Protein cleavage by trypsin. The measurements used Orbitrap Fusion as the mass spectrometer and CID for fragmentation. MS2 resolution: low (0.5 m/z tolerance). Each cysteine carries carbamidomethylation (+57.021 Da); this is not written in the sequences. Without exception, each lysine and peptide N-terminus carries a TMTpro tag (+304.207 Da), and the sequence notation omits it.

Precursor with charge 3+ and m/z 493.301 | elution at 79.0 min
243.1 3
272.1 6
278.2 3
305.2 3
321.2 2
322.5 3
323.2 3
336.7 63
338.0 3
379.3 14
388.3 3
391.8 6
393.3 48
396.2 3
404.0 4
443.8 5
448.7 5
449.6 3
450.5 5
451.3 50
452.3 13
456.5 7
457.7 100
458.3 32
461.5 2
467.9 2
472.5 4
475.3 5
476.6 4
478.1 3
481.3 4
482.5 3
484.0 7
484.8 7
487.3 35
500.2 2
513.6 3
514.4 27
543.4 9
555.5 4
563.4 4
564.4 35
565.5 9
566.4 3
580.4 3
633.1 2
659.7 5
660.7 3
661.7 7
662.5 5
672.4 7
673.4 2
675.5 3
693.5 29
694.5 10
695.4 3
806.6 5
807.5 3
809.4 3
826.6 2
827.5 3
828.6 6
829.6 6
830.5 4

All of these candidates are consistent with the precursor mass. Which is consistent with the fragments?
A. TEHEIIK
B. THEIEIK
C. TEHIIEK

Which one? B, THEIEIK. How many b and y ions does each candidate match? 9 for A, 13 for B and 11 for C.

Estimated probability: 99%
Fragment annotation: 451.3 -> y1, 564.4 -> y2, 693.5 -> y3, 806.6 -> y4, 543.4 -> b2, 672.4 -> b3, 336.7 -> b3^2, 393.3 -> b4^2, 457.7 -> b5^2, 514.4 -> b6^2, 675.5 -> y3-H2O, 487.3 -> parent-H2O^3, 452.3 -> y1 13C, 565.5 -> y2 13C, 673.4 -> b3 13C, 694.5 -> y3 13C